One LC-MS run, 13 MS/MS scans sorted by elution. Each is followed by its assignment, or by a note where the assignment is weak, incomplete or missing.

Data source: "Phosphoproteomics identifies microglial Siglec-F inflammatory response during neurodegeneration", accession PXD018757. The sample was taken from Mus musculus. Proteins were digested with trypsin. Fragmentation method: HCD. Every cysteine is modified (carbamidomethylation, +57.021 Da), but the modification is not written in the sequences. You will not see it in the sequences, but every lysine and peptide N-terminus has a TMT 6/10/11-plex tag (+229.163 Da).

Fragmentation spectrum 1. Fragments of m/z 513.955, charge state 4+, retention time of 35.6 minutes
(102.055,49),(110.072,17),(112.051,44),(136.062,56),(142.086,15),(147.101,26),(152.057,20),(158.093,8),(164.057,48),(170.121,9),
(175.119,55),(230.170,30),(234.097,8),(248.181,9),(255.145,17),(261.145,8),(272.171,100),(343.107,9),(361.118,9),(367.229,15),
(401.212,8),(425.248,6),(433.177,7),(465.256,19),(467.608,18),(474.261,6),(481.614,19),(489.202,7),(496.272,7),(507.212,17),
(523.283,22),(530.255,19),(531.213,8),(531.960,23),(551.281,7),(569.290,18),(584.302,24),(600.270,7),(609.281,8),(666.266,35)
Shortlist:
#1 HSS[Phospho]PHQS[Phospho]EDEEEPR: 0.65
#2 HS[Phospho]SPHQS[Phospho]EDEEEPR: 0.20
Localization is not certain.
From protein: Glycogen [starch] synthase, muscle (Gys1, Q9Z1E4)
Ions assigned for the first candidate: {"E immonium": 102.055, "H immonium": 110.072, "y1-NH3": 158.093, "y1": 175.119, "cleaved tag": 230.170, "y2-NH3": 255.145, "y2": 272.171, "b1": 367.229, "y3": 401.212, "b3-H3PO4": 523.283, "y4": 530.255}

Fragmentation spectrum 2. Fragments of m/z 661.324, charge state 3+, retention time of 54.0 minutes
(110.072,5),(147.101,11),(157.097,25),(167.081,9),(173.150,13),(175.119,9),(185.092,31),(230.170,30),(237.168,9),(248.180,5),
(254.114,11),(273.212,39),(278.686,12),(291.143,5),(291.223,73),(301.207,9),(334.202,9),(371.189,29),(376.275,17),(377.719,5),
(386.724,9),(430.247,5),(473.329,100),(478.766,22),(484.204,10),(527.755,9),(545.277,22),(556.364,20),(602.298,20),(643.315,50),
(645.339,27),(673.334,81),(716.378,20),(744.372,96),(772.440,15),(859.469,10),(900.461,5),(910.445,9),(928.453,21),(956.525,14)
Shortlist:
#1 AEDGAAPSPSSET[Phospho]PK: 0.99
Share of listed intensity explained: 74%
From protein: Myristoylated alanine-rich C-kinase substrate (Marcks, P26645)
Order taken from the database: P7-S8, P9-T13
Ions assigned: {"internal PS-CO": 157.097, "internal PS-H2O": 167.081, "internal PS": 185.092, "cleaved tag": 230.170, "y2 2+": 237.168, "a1": 273.212, "y3-H3PO4 2+": 278.686, "b1": 301.207, "y1": 376.275, "y5-H3PO4 2+": 386.724, "b2": 430.247, "y2": 473.329, "y7-H3PO4 2+": 478.766, "y7 2+": 527.755, "b3": 545.277, "y3-H3PO4": 556.364, "b4": 602.298, "a5": 645.339, "b5": 673.334, "a6": 716.378, "b6": 744.372, "y5-H3PO4": 772.440, "y6-H3PO4": 859.469, "a8": 900.461, "b8-H2O": 910.445, "b8": 928.453, "y7-H3PO4": 956.525}

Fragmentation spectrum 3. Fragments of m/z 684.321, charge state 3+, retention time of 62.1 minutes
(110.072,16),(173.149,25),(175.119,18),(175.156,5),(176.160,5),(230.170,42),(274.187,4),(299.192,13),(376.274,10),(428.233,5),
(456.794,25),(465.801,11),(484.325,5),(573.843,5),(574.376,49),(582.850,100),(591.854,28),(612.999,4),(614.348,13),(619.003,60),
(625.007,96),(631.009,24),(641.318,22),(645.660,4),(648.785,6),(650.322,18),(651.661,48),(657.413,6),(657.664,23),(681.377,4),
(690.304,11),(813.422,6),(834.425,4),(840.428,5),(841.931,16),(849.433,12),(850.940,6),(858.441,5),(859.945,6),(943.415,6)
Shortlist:
#1 S[Phospho]EAEEGEVRT[Phospho]PTK: 0.98
Share of listed intensity explained: 29%
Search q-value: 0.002
From protein: Band 4.1-like protein 1 (Epb41l1, Q9Z2H5)
Order taken from the database: S1-R9, P11-T12
Ions assigned: {"cleaved tag": 230.170, "y1": 376.274, "b2-H3PO4": 428.233, "y6-H3PO4 2+": 456.794, "y3": 574.376, "y9-H3PO4 2+": 614.348, "b9 2+": 648.785, "parent-H3PO4 3+": 651.661, "y4-H3PO4": 657.413, "b10-H3PO4 2+": 690.304, "b7-H3PO4": 943.415}

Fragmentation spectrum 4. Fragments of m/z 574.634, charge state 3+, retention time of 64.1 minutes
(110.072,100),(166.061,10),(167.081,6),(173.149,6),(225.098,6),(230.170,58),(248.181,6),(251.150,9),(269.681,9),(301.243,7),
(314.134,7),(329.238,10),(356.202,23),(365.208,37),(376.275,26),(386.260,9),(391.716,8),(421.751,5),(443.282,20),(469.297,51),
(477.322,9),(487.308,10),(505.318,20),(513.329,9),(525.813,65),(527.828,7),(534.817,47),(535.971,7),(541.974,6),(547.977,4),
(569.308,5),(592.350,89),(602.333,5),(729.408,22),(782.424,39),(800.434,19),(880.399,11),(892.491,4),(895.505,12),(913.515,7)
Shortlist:
#1 VGT[Phospho]PTDIHSEK: 0.80
#2 VGTPT[Phospho]DIHSEK: 0.20
Localization is not certain.
From protein: Ankyrin-2 (Ank2, Q8C8R3)
Ions assigned for the first candidate: {"H immonium": 110.072, "internal HS": 225.098, "cleaved tag": 230.170, "internal IH": 251.150, "a1": 301.243, "internal PTD": 314.134, "b1": 329.238, "y4-H2O 2+": 356.202, "y4 2+": 365.208, "y1": 376.275, "b2": 386.260, "y5 2+": 421.751, "b3-H3PO4": 469.297, "y2-H2O": 487.308, "y2": 505.318, "parent-H3PO4 3+": 541.974, "y8-H2O 2+": 569.308, "y3": 592.350, "y4": 729.408, "b6-H3PO4": 782.424, "b6": 880.399, "b7-H3PO4": 895.505}

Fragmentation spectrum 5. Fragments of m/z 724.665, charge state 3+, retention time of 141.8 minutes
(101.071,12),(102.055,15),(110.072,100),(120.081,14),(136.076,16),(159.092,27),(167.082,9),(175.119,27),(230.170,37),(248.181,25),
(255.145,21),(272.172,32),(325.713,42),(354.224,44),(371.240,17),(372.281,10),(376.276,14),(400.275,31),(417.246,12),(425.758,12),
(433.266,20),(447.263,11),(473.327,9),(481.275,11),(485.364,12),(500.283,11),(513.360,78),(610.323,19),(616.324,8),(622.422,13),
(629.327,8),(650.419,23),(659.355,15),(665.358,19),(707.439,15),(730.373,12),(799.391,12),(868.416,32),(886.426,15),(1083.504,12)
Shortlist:
#1 GLLHGWS[Phospho]QSS[Phospho]TEEVPR: 0.75
#2 GLLHGWS[Phospho]QS[Phospho]STEEVPR: 0.15
Localization is not certain.
From protein: Sorbin and SH3 domain-containing protein 2 (Sorbs2, Q3UTJ2)
Ions assigned for the first candidate: {"Q immonium": 101.071, "E immonium": 102.055, "H immonium": 110.072, "W immonium": 159.092, "y1": 175.119, "cleaved tag": 230.170, "y2-NH3": 255.145, "y2": 272.172, "b4 2+": 325.713, "b5 2+": 354.224, "y3": 371.240, "a2": 372.281, "b2": 400.275, "b6 2+": 447.263, "a3": 485.364, "y4": 500.283, "b3": 513.360, "a4": 622.422, "y5": 629.327, "b4": 650.419, "b5": 707.439, "y6": 730.373, "y7-H3PO4": 799.391, "y8-H3PO4": 886.426}

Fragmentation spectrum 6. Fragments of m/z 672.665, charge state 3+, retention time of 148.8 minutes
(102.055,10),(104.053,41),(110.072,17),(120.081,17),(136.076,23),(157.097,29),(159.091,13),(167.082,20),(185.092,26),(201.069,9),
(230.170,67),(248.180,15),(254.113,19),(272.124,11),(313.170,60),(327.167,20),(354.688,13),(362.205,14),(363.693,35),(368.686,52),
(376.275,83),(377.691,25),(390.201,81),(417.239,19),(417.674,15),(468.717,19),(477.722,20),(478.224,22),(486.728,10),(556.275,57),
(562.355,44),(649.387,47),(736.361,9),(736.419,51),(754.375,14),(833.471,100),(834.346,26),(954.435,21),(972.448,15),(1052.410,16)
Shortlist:
#1 CPS[Phospho]PTMSLPSSWK: 0.99
Share of listed intensity explained: 66%
From protein: Synaptopodin (Synpo, Q8CC35)
Order taken from the database: P2-L8
Ions assigned: {"M immonium": 104.053, "internal PS-CO": 157.097, "W immonium": 159.091, "internal PS-H2O": 167.082, "internal PS": 185.092, "cleaved tag": 230.170, "internal PSS-H2O": 254.113, "internal PSS": 272.124, "a1": 362.205, "y1": 376.275, "b1": 390.201, "y5 2+": 417.239, "b3-H3PO4": 556.275, "y2": 562.355, "y3": 649.387, "y4": 736.419, "b5-H3PO4": 754.375, "y5": 833.471, "b5-H2O": 834.346, "b7-H3PO4": 972.448, "b7-H2O": 1052.410}

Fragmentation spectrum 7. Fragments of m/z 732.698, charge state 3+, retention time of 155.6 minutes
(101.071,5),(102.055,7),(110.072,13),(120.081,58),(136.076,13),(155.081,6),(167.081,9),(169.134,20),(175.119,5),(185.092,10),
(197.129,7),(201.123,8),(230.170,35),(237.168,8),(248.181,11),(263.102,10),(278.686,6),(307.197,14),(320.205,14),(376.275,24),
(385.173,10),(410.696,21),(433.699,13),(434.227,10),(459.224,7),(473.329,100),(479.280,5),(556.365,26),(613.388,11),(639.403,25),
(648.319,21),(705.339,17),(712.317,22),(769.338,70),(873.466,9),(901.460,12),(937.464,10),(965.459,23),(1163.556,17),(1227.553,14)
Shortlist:
#1 GM[Oxidation]YDGPVFDLTTT[Phospho]PK: 0.98
Share of listed intensity explained: 74%
From protein: Dihydropyrimidinase-related protein 3 (Dpysl3, Q62188)
Order taken from the database: G1-M2, Y3-D4, P6-V7, F8-D9, L10-T13
Ions assigned: {"F immonium": 120.081, "Y immonium": 136.076, "internal GP": 155.081, "internal PV-CO": 169.134, "internal PV": 197.129, "cleaved tag": 230.170, "y2 2+": 237.168, "internal FD": 263.102, "y3-H3PO4 2+": 278.686, "y1": 376.275, "b2": 434.227, "internal PVFD": 459.224, "y2": 473.329, "y3-H3PO4": 556.365, "b4-CH4SO": 648.319, "b5-CH4SO": 705.339, "b4": 712.317, "b5": 769.338, "b7-CH4SO": 901.460, "a7": 937.464, "b7": 965.459, "b9-CH4SO": 1163.556, "b9": 1227.553}

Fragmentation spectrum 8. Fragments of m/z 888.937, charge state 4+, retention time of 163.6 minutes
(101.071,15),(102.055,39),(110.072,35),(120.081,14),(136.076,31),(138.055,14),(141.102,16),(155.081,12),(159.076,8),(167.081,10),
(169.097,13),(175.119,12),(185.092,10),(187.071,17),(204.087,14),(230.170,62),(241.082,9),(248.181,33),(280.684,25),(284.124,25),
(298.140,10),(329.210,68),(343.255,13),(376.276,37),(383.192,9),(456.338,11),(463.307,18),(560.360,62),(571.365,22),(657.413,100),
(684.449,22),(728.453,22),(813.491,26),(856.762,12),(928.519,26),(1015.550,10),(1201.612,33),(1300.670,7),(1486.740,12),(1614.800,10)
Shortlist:
#1 LIDLEDSADVGEQPGEVGYSGS[Phospho]PAEAPPSK: 0.75
#2 LIDLEDSADVGEQPGEVGYS[Phospho]GSPAEAPPSK: 0.20
#3 LIDLEDSADVGEQPGEVGY[Phospho]SGSPAEAPPSK: 0.05
Localization is not certain.
From protein: RalBP1-associated Eps domain-containing protein 1 (Reps1, O54916)
Ions assigned for the first candidate: {"Q immonium": 101.071, "E immonium": 102.055, "Y immonium": 136.076, "internal PA-CO": 141.102, "internal PG": 155.081, "internal SA": 159.076, "internal PS-H2O": 167.081, "internal PA": 169.097, "internal PS": 185.092, "internal AD": 187.071, "cleaved tag": 230.170, "y3 2+": 280.684, "internal PGE": 284.124, "internal PAE": 298.140, "y4 2+": 329.210, "b1": 343.255, "y1": 376.276, "internal PGEV": 383.192, "b2": 456.338, "y2": 463.307, "y3": 560.360, "b3": 571.365, "y4": 657.413, "b4": 684.449, "y5": 728.453, "b5": 813.491, "b6": 928.519, "b7": 1015.550, "b9": 1201.612, "b12": 1486.740, "b13": 1614.800}

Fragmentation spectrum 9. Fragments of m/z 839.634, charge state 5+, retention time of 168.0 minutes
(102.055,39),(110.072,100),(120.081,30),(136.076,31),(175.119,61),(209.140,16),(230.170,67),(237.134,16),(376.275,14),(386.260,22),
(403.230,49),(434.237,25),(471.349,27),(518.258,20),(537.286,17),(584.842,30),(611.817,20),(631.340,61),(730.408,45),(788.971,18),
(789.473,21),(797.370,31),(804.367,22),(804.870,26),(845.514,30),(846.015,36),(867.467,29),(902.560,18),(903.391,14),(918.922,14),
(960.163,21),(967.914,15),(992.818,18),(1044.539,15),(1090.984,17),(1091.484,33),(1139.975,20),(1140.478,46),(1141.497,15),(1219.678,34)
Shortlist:
#1 GSYMEVEDNRS[Phospho]QVETEDLILKPGVVHVIDIDR: 0.80
#2 GSYMEVEDNRSQVET[Phospho]EDLILKPGVVHVIDIDR: 0.10
Localization is not certain.
From protein: Aquaporin-4 (Aqp4, P55088)
Ions assigned for the first candidate: {"E immonium": 102.055, "H immonium": 110.072, "Y immonium": 136.076, "y1": 175.119, "internal VH-CO": 209.140, "cleaved tag": 230.170, "internal VH": 237.134, "y3": 403.230, "y7 2+": 434.237, "internal LK": 471.349, "y4": 518.258, "b3": 537.286, "y5": 631.340, "y6": 730.408, "y12 2+": 788.971, "y12 2+ M+1": 789.473, "b5": 797.370, "b12-H3PO4 2+": 804.367, "b12-H3PO4 2+ M+1": 804.870, "y13 2+": 845.514, "y13 2+ M+1": 846.015, "y7": 867.467, "b17-H3PO4 2+": 1090.984, "b17-H3PO4 2+ M+1": 1091.484, "b17 2+": 1139.975, "b17 2+ M+1": 1140.478, "y11": 1219.678}

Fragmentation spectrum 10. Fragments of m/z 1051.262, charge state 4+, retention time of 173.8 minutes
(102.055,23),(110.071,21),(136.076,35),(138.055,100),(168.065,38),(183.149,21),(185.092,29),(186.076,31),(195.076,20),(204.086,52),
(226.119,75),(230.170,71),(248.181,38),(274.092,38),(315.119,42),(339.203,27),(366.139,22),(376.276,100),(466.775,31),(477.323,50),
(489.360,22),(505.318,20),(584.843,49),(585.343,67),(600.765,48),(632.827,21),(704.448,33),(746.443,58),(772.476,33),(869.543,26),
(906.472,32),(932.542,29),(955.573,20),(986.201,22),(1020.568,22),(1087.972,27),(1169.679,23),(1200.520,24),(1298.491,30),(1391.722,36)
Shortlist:
#1 S[Phospho]PSVS[Phospho]PDRGSTPTSPYSVPQIAPLPSSTLCPICK: 0.10
#2 SPSVS[Phospho]PDRGSTPTS[Phospho]PYSVPQIAPLPSSTLCPICK: 0.10
#3 SPSVS[Phospho]PDRGST[Phospho]PTSPYSVPQIAPLPSSTLCPICK: 0.05
#4 SPS[Phospho]VS[Phospho]PDRGSTPTSPYSVPQIAPLPSSTLCPICK: 0.05
Localization is not certain.
Ions assigned for the first candidate: {"Y immonium": 136.076, "cleaved tag": 230.170, "internal PQI": 339.203, "y1": 376.276, "y4": 746.443, "y5": 906.472, "b18-NH3 2+": 1087.972, "b20-NH3 2+": 1200.520, "y10": 1391.722}

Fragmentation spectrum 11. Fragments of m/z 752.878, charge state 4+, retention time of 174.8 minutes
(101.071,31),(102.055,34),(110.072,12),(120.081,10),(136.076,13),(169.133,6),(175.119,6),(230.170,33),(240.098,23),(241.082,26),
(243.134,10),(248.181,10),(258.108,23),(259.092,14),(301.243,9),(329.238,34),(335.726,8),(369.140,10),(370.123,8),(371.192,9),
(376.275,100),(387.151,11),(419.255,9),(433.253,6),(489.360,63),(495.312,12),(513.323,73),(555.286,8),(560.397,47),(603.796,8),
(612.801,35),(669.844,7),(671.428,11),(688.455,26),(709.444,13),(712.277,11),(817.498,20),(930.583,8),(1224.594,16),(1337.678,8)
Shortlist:
#1 VPSPVS[Phospho]SEDDLQEEEQLEQAIK: 0.55
#2 VPSPVSS[Phospho]EDDLQEEEQLEQAIK: 0.45
Localization is not certain.
From protein: Secretogranin-2 (Scg2, Q03517)
Ions assigned for the first candidate: {"Q immonium": 101.071, "E immonium": 102.055, "cleaved tag": 230.170, "internal QE-H2O": 240.098, "internal EE-H2O": 241.082, "internal LE": 243.134, "internal QE": 258.108, "internal EE": 259.092, "a1": 301.243, "b1": 329.238, "internal QEE-H2O": 369.140, "internal LQE": 371.192, "y1": 376.275, "internal QEE": 387.151, "y2": 489.360, "b3-H2O": 495.312, "b3": 513.323, "y3": 560.397, "y4-NH3": 671.428, "y4": 688.455, "b5": 709.444, "y5": 817.498, "y6": 930.583, "b10-H3PO4": 1224.594, "b11-H3PO4": 1337.678}

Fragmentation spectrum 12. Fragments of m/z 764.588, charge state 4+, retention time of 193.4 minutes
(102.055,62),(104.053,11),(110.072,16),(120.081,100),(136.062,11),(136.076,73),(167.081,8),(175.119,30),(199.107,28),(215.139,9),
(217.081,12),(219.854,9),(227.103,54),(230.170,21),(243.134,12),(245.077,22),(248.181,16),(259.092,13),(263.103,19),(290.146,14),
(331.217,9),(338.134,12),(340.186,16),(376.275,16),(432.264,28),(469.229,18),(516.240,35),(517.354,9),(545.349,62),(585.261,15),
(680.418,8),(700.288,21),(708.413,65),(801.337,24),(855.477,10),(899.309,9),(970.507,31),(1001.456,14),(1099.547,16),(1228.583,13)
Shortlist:
#1 TTLYFDEEPELEMESLTDS[Phospho]PEDR: 0.99
Share of listed intensity explained: 88%
From protein: Protein piccolo (Pclo, Q9QYX7)
Order taken from the database: P9-L16, T17-S19, P20-E21
Ions assigned: {"E immonium": 102.055, "M immonium": 104.053, "F immonium": 120.081, "Y immonium": 136.076, "y1": 175.119, "internal EP-CO": 199.107, "internal TL": 215.139, "internal ES": 217.081, "internal EP": 227.103, "cleaved tag": 230.170, "internal EL": 243.134, "internal DE": 245.077, "internal EE": 259.092, "internal FD": 263.103, "y2": 290.146, "b1": 331.217, "internal PEL": 340.186, "b2": 432.264, "internal EPEL": 469.229, "y4": 516.240, "a3": 517.354, "b3": 545.349, "y5-H3PO4": 585.261, "a4": 680.418, "y6-H3PO4": 700.288, "b4": 708.413, "b5": 855.477, "y7": 899.309, "b6": 970.507, "y9-H3PO4": 1001.456, "b7": 1099.547, "b8": 1228.583}

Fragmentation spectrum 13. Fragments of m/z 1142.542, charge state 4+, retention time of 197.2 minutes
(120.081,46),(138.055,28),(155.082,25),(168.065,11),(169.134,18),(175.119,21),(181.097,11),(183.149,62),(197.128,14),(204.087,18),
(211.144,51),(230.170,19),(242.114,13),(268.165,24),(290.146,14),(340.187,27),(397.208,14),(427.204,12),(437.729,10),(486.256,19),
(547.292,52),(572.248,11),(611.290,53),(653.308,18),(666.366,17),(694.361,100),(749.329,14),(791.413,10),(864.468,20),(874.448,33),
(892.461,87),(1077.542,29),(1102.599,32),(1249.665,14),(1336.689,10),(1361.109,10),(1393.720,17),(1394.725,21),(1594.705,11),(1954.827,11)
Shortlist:
#1 TSEFPTPLFSGPLEPVACGSVISEGSPLTEQEESS[Phospho]PSHDR: 0.35
#2 TSEFPTPLFSGPLEPVACGSVISEGS[Phospho]PLTEQEESSPSHDR: 0.20
#3 TSEFPTPLFSGPLEPVACGS[Phospho]VISEGSPLTEQEESSPSHDR: 0.15
#4 TSEFPTPLFSGPLEPVACGSVISEGSPLTEQEES[Phospho]SPSHDR: 0.10
Localization is not certain.
From protein: SRSF protein kinase 2 (Srpk2, O54781)
Ions assigned for the first candidate: {"F immonium": 120.081, "internal GP": 155.082, "internal PV-CO": 169.134, "y1": 175.119, "internal PL-CO": 183.149, "internal PV": 197.128, "internal PL": 211.144, "cleaved tag": 230.170, "internal SGP": 242.114, "internal GPL": 268.165, "y2": 290.146, "internal PLE": 340.187, "internal GPLE": 397.208, "y3": 427.204, "b3": 547.292, "internal PVACGS": 572.248, "y5": 611.290, "a4": 666.366, "b4": 694.361, "b5": 791.413, "a6": 864.468, "b6-H2O": 874.448, "b6": 892.461, "b8": 1102.599, "b9": 1249.665, "b10": 1336.689, "b11": 1393.720, "b11 M+1": 1394.725}